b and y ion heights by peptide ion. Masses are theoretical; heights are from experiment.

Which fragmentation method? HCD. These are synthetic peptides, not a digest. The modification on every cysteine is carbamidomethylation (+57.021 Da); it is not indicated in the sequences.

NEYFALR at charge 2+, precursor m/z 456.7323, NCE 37
• 175.119 = 680 <y1>
• 244.093 = 200 <b2>
• 288.203 = 200 <y2>
• 359.240 = 550 <y3>
• 407.156 = 50 <b3>
• 506.309 = 1000 <y4>
• 669.372 = 620 <y5>
• 798.414 = 40 <y6>

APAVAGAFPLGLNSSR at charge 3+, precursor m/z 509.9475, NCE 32
• 169.097 = 70 <b2>
• 175.119 = 70 <y1>
• 232.117 = 10 <y4²⁺>
• 240.134 = 60 <b3>
• 288.659 = 20 <y5²⁺>
• 339.203 = 110 <b4>
• 349.183 = 170 <y3>
• 410.240 = 40 <b5>
• 422.238 = 280 <y8²⁺>
• 463.226 = 540 <y4>
• 467.261 = 130 <b6>
• 495.772 = 20 <y9²⁺>
• 538.298 = 300 <b7>
• 576.310 = 150 <y5>
• 633.331 = 1000 <y6>
• 685.367 = 750 <b8>
• 746.416 = 240 <y7>
• 843.468 = 240 <y8>
• 895.504 = 10 <b10>
• 952.525 = 80 <b11>

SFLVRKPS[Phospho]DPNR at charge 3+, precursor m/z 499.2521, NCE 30
• 175.119 = 80 <y1>
• 235.108 = 460 <b2>
• 348.192 = 90 <b3>
• 383.150 = 40 <y6²⁺>
• 386.215 = 1000 <y3>
• 501.242 = 40 <y4>
• 525.248 = 80 <y8²⁺>
• 555.771 = 60 <b9²⁺>
• 574.782 = 250 <y9²⁺>
• 631.324 = 530 <y10²⁺>
• 731.456 = 80 <b6>

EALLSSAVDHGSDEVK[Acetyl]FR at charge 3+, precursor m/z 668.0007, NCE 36
• 175.119 = 150 <y1>
• 201.087 = 500 <b2>
• 314.171 = 190 <b3>
• 322.187 = 70 <y2>
• 492.293 = 120 <y3>
• 558.775 = 560 <y9²⁺>
• 591.361 = 130 <y4>
• 616.289 = 260 <y10²⁺>
• 665.823 = 140 <y11²⁺>
• 701.341 = 170 <y12²⁺>
• 720.404 = 260 <y5>
• 744.857 = 220 <y13²⁺>
• 788.374 = 780 <y14²⁺>
• 835.431 = 140 <y6>
• 844.916 = 300 <y15²⁺>
• 901.458 = 110 <y16²⁺>
• 922.463 = 260 <y7>
• 979.484 = 1000 <y8>
• 1116.543 = 360 <y9>
• 1231.570 = 390 <y10>
• 1330.639 = 50 <y11>
• 1401.676 = 20 <y12>

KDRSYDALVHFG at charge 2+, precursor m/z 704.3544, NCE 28
• 223.108 = 70 <y2>
• 360.167 = 560 <y3>
• 400.230 = 20 <b3>
• 418.698 = 20 <b7²⁺>
• 459.235 = 60 <y4>
• 475.241 = 110 <b8²⁺>
• 524.775 = 130 <b9²⁺>
• 572.319 = 20 <y5>
• 582.793 = 80 <y10²⁺>
• 593.304 = 1000 <b10²⁺>
• 643.356 = 60 <y6>
• 666.838 = 500 <b11²⁺>
• 765.353 = 190 <b6>
• 836.390 = 50 <b7>
• 949.474 = 180 <b8>
• 1048.542 = 700 <b9>
• 1185.601 = 30 <b10>

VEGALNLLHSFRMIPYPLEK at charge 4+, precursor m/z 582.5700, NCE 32
• 147.113 = 370 <y1>
• 229.118 = 920 <b2>
• 276.155 = 330 <y2>
• 286.140 = 140 <b3>
• 325.181 = 80 <y5²⁺>
• 357.177 = 50 <b4>
• 373.708 = 50 <y6²⁺>
• 389.239 = 60 <y3>
• 486.292 = 610 <y4>
• 506.603 = 80 <y12³⁺>
• 544.297 = 30 <y13³⁺>
• 573.821 = 50 <y9²⁺>
• 581.992 = 50 <y14³⁺>
• 584.304 = 30 <b6>
• 614.663 = 40 <b16³⁺>
• 620.006 = 180 <y15³⁺>
• 647.355 = 90 <y10²⁺>
• 649.356 = 60 <y5>
• 657.701 = 280 <y16³⁺>
• 669.370 = 30 <b12²⁺>
• 681.380 = 110 <y17³⁺>
• 690.871 = 410 <y11²⁺>
• 697.388 = 20 <b7>
• 700.387 = 1000 <y18³⁺>
• 734.890 = 30 <b13²⁺>
• 743.401 = 340 <y19³⁺>
• 746.408 = 520 <y6>
• 759.400 = 880 <y12²⁺>
• 791.432 = 40 <b14²⁺>
• 815.942 = 640 <y13²⁺>
• 859.492 = 30 <y7>
• 872.484 = 370 <y14²⁺>
• 921.490 = 80 <b16²⁺>
• 929.506 = 540 <y15²⁺>
• 986.048 = 150 <y16²⁺>
• 990.533 = 20 <y8>
• 1050.077 = 20 <y18²⁺>
• 1380.734 = 30 <y11>

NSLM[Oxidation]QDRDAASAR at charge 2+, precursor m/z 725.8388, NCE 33
• 175.119 = 562 <y1>
• 202.082 = 188 <b2>
• 246.156 = 62 <y2>
• 315.166 = 188 <b3>
• 333.188 = 62 <y3>
• 373.699 = 875 <y7²⁺>
• 475.262 = 1000 <y5>
• 495.242 = 125 <y9²⁺>
• 590.289 = 188 <y6>
• 746.390 = 188 <y7>
• 976.415 = 312 <b8>
• 1276.559 = 125 <b12>

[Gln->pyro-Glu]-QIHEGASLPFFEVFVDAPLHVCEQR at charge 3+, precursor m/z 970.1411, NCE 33
• 175.119 = 140 <y1>
• 303.178 = 210 <y2>
• 362.182 = 750 <b3>
• 410.203 = 20 <b8²⁺>
• 414.693 = 280 <y6²⁺>
• 432.220 = 50 <y3>
• 458.730 = 160 <b9²⁺>
• 471.235 = 50 <y7²⁺>
• 491.225 = 440 <b4>
• 519.761 = 390 <y8²⁺>
• 532.264 = 110 <b10²⁺>
• 548.246 = 410 <b5>
• 555.280 = 370 <y9²⁺>
• 592.251 = 300 <y4>
• 605.798 = 160 <b11²⁺>
• 612.793 = 120 <y10²⁺>
• 619.283 = 540 <b6>
• 662.327 = 120 <y11²⁺>
• 670.320 = 180 <b12²⁺>
• 691.319 = 320 <y5>
• 706.315 = 370 <b7>
• 719.854 = 60 <b13²⁺>
• 735.862 = 140 <y12²⁺>
• 785.396 = 90 <y13²⁺>
• 793.388 = 30 <b14²⁺>
• 819.400 = 570 <b8>
• 828.378 = 310 <y6>
• 849.917 = 20 <y14²⁺>
• 916.452 = 30 <b9>
• 923.451 = 50 <y15²⁺>
• 941.462 = 130 <y7>
• 1038.515 = 1000 <y8>
• 1045.512 = 260 <y17²⁺>
• 1063.521 = 360 <b10>
• 1109.552 = 620 <y9>
• 1145.570 = 50 <y19²⁺>
• 1209.599 = 70 <y21²⁺>
• 1210.589 = 140 <b11>
• 1224.579 = 680 <y10>
• 1274.120 = 30 <y22²⁺>
• 1323.647 = 370 <y11>
• 1339.632 = 330 <b12>
• 1438.700 = 160 <b13>
• 1470.716 = 390 <y12>
• 1569.784 = 110 <y13>
• 1585.769 = 40 <b14>
• 1684.837 = 20 <b15>
• 1698.827 = 40 <y14>
• 1799.864 = 50 <b16>

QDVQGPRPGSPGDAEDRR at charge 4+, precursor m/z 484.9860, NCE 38
• 166.114 = 680 <y2²⁺>
• 175.119 = 360 <y1>
• 223.627 = 220 <y3²⁺>
• 244.093 = 50 <b2>
• 305.814 = 40 <y8³⁺>
• 323.667 = 1000 <y5²⁺>
• 331.220 = 70 <y2>
• 343.161 = 60 <b3>
• 386.183 = 30 <y11³⁺>
• 409.691 = 50 <y7²⁺>
• 458.218 = 120 <y8²⁺>
• 470.568 = 120 <y13³⁺>
• 489.575 = 500 <y14³⁺>
• 530.244 = 60 <y10²⁺>
• 532.261 = 390 <y15³⁺>
• 565.284 = 230 <y16³⁺>
• 578.771 = 400 <y11²⁺>
• 603.626 = 70 <y17³⁺>
• 646.327 = 40 <y5>
• 761.354 = 30 <y6>

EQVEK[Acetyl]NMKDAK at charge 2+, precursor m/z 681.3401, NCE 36
• 147.113 = 470 <y1>
• 218.150 = 970 <y2>
• 258.108 = 1000 <b2>
• 333.177 = 480 <y3>
• 357.177 = 120 <b3>
• 438.734 = 80 <y7²⁺>
• 461.272 = 430 <y4>
• 486.219 = 20 <b4>
• 503.255 = 100 <y8²⁺>
• 552.790 = 150 <y9²⁺>
• 592.312 = 340 <y5>
• 656.325 = 30 <b5>
• 706.355 = 600 <y6>
• 876.461 = 630 <y7>
• 1005.503 = 730 <y8>
• 1104.572 = 630 <y9>
• 1144.530 = 80 <b9>

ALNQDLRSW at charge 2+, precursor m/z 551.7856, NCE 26
• 185.128 = 400 <b2>
• 205.097 = 550 <y1>
• 292.129 = 240 <y2>
• 299.171 = 140 <b3>
• 402.704 = 40 <y6²⁺>
• 427.230 = 50 <b4>
• 448.230 = 250 <y3>
• 449.741 = 30 <b8²⁺>
• 459.725 = 660 <y7²⁺>
• 516.267 = 130 <y8²⁺>
• 542.257 = 120 <b5>
• 561.314 = 310 <y4>
• 655.341 = 30 <b6>
• 676.341 = 650 <y5>
• 804.400 = 430 <y6>
• 811.442 = 180 <b7>
• 898.474 = 350 <b8>
• 918.443 = 1000 <y7>
• 1031.527 = 20 <y8>